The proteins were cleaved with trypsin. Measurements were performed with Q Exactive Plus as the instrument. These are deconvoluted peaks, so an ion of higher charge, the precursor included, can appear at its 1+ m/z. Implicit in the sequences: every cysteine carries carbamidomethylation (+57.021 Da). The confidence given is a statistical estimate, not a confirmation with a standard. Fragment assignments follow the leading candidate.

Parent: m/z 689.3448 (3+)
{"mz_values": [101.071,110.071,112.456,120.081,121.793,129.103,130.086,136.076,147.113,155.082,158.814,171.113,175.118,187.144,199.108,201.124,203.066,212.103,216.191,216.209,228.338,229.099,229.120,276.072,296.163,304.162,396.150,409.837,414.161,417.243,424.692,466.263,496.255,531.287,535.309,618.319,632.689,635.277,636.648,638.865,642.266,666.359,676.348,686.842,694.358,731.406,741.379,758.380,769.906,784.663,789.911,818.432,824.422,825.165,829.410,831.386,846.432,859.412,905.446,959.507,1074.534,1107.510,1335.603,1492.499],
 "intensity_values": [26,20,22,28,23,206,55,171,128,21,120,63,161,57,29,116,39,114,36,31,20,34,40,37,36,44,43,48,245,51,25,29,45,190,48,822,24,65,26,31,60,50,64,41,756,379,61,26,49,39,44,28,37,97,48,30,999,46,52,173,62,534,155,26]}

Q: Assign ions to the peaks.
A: 175.118 is y1+ +R; 304.162 is y2+ +E; 417.243 is y3+ +L; 531.287 is y4+ +N; 618.319 is y5+ +S; 731.406 is y6+ +L; 846.432 is y7+ +D; 959.507 is y8+ +I; 1074.534 is y9+ +D; 686.842 is y12++ +PNS; 829.410 is y15++ +GPM; 199.108 is b2+ +TP; 296.163 is b3+ +P; 466.263 is b5+ +LG; 694.358 is b7+ +PM; 905.446 is b9+ +PN; 1107.510 is b11+ +SD; 1335.603 is b13+ +ID; 676.348 is b7-H2O+; 171.113 is a2+; 666.359 is a7+; 155.082 is internal GP; 201.124 is internal LS; 203.066 is internal SD; 212.103 is internal PN; 229.099 is internal PM; 229.120 is internal DI; 414.161 is internal PNSD; 496.255 is internal PLGPM

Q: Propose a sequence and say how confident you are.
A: TPPLGPMPNSDIDLSNLER
Confidence in the match: 99%
Close rivals: none